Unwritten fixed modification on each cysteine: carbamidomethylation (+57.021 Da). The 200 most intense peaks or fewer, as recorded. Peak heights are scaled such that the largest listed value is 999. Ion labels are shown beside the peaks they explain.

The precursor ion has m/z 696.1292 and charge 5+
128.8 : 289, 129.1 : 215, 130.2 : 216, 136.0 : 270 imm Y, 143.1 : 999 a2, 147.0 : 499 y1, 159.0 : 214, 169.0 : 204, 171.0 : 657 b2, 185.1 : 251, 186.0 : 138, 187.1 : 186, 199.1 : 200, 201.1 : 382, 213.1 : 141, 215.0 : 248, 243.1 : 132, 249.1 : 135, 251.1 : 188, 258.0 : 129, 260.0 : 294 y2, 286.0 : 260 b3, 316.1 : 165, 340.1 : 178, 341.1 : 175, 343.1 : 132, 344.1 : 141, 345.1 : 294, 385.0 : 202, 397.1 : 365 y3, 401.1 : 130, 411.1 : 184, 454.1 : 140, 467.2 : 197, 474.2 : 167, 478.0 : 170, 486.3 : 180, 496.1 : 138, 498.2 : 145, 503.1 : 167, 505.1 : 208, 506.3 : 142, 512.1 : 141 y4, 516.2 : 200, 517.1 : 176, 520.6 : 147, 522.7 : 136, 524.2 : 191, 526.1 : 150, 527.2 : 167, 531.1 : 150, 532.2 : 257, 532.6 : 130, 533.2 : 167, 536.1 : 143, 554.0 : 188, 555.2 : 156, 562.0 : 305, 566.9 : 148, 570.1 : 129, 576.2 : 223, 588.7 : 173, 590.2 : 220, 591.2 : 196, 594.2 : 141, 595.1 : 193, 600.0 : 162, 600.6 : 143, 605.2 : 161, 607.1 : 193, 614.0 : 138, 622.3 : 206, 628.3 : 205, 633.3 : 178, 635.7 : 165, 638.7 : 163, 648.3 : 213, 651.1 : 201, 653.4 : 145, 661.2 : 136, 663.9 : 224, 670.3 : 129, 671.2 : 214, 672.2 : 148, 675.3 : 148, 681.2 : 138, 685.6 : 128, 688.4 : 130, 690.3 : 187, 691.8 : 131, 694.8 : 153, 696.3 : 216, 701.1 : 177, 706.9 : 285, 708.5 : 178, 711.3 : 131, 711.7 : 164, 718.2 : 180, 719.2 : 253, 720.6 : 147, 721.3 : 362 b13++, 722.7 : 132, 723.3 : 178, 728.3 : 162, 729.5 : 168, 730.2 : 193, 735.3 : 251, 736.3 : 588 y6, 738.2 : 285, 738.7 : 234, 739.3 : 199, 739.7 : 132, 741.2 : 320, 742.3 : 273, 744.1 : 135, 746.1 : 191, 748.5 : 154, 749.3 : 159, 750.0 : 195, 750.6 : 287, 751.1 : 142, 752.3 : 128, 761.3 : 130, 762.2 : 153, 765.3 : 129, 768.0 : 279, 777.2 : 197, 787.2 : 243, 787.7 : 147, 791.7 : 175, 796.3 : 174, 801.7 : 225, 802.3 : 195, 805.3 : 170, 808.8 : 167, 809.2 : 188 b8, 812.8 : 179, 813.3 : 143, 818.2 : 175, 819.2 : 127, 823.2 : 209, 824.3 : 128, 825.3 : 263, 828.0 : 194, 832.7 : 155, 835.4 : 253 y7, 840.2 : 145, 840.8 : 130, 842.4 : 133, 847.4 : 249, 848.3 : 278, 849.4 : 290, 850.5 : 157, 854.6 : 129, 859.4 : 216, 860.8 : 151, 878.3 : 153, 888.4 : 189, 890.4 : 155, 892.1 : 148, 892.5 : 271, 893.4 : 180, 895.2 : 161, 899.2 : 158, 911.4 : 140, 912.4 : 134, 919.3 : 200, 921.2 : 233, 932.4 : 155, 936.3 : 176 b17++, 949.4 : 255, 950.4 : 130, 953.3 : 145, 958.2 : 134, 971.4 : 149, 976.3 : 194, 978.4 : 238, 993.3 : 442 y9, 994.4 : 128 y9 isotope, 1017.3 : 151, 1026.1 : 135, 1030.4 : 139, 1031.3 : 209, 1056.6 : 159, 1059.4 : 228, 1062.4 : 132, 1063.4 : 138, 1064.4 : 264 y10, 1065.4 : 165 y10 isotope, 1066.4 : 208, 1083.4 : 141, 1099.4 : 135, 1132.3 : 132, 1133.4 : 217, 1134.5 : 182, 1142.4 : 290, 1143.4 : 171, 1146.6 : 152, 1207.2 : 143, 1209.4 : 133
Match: GLDISEHGMEAYHGFVKEPDSLATGVSHDHIQ [0.99]
Modifications: none | Elemental formula: C151H226N42O51S | Precursor mass error: -0.2 ppm | Matched intensity: 16% | Organism: Trichodesmium erythraeum | Order not shown by the fragments: G1-L2, I4-G8, M9-H13, G14-K17, E18-L22, T24-G25, S27-H28

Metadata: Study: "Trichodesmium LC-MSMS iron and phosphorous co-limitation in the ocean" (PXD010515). The sample is from Trichodesmium erythraeum IMS101. Digest: trypsin. The data come from Orbitrap Fusion. MS2 resolution: low (0.5 m/z tolerance).